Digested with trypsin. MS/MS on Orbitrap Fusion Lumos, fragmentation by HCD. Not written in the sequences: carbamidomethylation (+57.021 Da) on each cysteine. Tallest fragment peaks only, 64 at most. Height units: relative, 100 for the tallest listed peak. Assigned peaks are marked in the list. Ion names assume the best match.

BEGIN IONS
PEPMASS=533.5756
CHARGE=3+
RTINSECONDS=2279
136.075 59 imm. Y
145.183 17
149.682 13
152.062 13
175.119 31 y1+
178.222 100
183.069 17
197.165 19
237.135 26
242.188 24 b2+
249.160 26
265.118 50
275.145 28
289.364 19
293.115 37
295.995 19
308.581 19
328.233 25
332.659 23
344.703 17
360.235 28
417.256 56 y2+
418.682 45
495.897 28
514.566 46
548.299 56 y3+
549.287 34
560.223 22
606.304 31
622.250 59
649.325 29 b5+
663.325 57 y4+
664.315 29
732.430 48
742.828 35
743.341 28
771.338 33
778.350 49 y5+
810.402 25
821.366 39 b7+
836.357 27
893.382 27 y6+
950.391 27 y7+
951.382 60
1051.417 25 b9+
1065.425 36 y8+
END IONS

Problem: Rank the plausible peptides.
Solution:
* KIYEDGDDDMK[GG]R (0.99)